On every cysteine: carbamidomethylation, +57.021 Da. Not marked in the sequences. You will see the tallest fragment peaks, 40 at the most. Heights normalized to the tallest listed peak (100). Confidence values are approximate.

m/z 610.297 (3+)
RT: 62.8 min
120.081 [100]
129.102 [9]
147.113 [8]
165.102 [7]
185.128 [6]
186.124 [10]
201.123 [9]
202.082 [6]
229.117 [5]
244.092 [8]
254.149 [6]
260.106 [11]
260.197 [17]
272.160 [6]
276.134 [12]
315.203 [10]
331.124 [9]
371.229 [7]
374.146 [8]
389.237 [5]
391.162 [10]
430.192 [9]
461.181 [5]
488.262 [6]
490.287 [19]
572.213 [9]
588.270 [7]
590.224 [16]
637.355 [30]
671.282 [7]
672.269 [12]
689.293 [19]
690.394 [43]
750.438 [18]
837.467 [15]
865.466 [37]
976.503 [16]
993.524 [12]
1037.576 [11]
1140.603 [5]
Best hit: MQNSEVFQDLFTELK (confident, 99%)
Cleavages seen: 13 of 14
From protein: Glypican-6 (GPC6, Q9Y625)
Protein positions: 133-147
Measured neutral mass: 1827.869 Da
Order not fixed by the main ion series: M1-Q2
Annotation: 120.081 -> imm. F, 865.466 -> y7, 637.355 -> y5, 490.287 -> y4, 689.293 -> b6, 750.438 -> y6, 260.197 -> y2, 590.224 -> b5, 976.503 -> y8-NH3, 993.524 -> y8, 672.269 -> b6-NH3, 276.134 -> internal FQ, 260.106 -> b2, 391.162 -> internal FQD, 430.192 -> internal NSEV, 572.213 -> b5-H2O, 331.124 -> internal NSE, 201.123 -> internal EV-CO, 129.102 -> y1-H2O, 147.113 -> y1, 374.146 -> b3, 244.092 -> internal QD, 671.282 -> b6-H2O, 371.229 -> y3-H2O, 202.082 -> internal NS, 488.262 -> y8-H2O^2, 1140.603 -> y9, 389.237 -> y3, 461.181 -> b4, 229.117 -> internal EV

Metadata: Organism(s): Homo sapiens. Which fragmentation method? HCD.